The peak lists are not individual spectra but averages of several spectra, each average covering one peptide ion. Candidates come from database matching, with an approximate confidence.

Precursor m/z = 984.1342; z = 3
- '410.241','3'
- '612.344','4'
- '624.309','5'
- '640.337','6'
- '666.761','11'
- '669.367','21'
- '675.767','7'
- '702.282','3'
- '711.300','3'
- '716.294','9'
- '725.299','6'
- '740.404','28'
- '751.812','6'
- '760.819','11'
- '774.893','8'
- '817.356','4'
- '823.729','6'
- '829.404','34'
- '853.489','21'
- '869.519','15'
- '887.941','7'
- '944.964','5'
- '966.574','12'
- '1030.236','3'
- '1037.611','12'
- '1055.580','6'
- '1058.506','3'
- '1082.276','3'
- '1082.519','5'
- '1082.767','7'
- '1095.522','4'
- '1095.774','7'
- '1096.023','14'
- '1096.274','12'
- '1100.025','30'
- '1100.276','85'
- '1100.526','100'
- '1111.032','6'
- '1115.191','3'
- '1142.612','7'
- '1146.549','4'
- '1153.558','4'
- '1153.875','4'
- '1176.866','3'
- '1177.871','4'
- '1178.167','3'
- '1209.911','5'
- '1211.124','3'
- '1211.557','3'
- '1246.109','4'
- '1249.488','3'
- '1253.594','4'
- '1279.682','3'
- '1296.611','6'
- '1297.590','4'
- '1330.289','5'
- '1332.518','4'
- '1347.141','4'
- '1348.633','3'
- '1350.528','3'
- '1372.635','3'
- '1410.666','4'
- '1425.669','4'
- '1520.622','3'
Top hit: N[+0.9840]AATTAQAGGVQVSTMTHTMQEIATSSQK
Probability correct: 60%
Labelled peaks:
- '410.241','3' ?
- '612.344','4' ?
- '624.309','5' ?
- '640.337','6' ?
- '666.761','11' ?
- '669.367','21' ?
- '675.767','7' ?
- '702.282','3' ?
- '711.300','3' ?
- '716.294','9' ?
- '725.299','6' ?
- '740.404','28' ?
- '751.812','6' ?
- '760.819','11' ?
- '774.893','8' ?
- '817.356','4' ?
- '823.729','6' ?
- '829.404','34' ?
- '853.489','21' ?
- '869.519','15' ?
- '887.941','7' ?
- '944.964','5' ?
- '966.574','12' ?
- '1030.236','3' ?
- '1037.611','12' ?
- '1055.580','6' ?
- '1058.506','3' ?
- '1082.276','3' ?
- '1082.519','5' y20^2
- '1082.767','7' ?
- '1095.522','4' ?
- '1095.774','7' ?
- '1096.023','14' ?
- '1096.274','12' ?
- '1100.025','30' ?
- '1100.276','85' ?
- '1100.526','100' ?
- '1111.032','6' y21^2
- '1115.191','3' ?
- '1142.612','7' ?
- '1146.549','4' y22^2
- '1153.558','4' b13-NH3
- '1153.875','4' ?
- '1176.866','3' ?
- '1177.871','4' ?
- '1178.167','3' ?
- '1209.911','5' ?
- '1211.124','3' ?
- '1211.557','3' ?
- '1246.109','4' y24^2
- '1249.488','3' ?
- '1253.594','4' ?
- '1279.682','3' ?
- '1296.611','6' y25^2
- '1297.590','4' ?
- '1330.289','5' ?
- '1332.518','4' ?
- '1347.141','4' y26^2
- '1348.633','3' ?
- '1350.528','3' ?
- '1372.635','3' ?
- '1410.666','4' ?
- '1425.669','4' ?
- '1520.622','3' ?

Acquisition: This one is from Escherichia coli. The data were collected using HCD fragmentation.